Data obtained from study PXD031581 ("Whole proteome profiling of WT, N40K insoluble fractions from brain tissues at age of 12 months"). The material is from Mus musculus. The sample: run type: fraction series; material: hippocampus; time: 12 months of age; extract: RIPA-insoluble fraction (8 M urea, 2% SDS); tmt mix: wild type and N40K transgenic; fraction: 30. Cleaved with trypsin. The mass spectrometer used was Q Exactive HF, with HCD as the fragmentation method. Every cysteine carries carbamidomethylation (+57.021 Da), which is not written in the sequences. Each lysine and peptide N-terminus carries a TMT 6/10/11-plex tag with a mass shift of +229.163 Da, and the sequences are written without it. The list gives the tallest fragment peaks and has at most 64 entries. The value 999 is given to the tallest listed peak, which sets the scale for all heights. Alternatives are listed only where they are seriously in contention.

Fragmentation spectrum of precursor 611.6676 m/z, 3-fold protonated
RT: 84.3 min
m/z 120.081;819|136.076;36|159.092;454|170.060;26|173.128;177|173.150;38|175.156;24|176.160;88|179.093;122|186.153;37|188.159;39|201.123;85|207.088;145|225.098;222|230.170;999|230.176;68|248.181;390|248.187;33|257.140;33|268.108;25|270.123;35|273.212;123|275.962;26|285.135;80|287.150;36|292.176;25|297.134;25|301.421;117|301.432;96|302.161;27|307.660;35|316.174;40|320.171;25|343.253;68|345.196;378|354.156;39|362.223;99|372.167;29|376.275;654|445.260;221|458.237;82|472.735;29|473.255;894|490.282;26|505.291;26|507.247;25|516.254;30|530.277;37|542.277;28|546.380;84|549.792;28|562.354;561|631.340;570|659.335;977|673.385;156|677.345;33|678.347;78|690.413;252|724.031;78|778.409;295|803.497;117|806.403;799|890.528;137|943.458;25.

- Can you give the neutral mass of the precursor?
  1831.981 Da, obtained as 3 × (m/z − 1.00728).

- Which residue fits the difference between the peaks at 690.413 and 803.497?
  Delta = 113.084; match: leucine or isoleucine (L/I) (residue mass 113.084).

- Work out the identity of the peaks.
  120.08 = immonium F, 159.09 = immonium W, 173.13 = internal SL-CO, 201.12 = internal SL, 207.09 = internal HS-H2O, 225.10 = internal HS, 230.17 = whole tag, 257.14 = internal FH-CO, 285.14 = internal FH, 345.20 = b1+, 354.16 = internal FHS-H2O, 372.17 = internal FHS, 376.28 = y1+, 445.26 = a2+, 473.26 = b2+, 505.29 = y6-H2O++, 562.35 = y2+, 631.34 = a3+, 659.34 = b3+, 673.39 = y3-NH3+, 690.41 = y3+, 778.41 = a4+, 803.50 = y4+, 806.40 = b4+, 890.53 = y5+, 943.46 = b5+

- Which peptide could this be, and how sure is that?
  DQWFHSLQWK (confident, 99%)

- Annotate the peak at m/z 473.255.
  m/z 473.255 corresponds to b2+, i.e. the first 2 residues (DQ), charge 1+.

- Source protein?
  C-Maf-inducing protein (Cmip, Q9D486), residues 150 to 159.

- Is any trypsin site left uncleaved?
  None present.

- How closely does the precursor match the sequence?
  +1.9 ppm, based on a calculated m/z of 611.6665.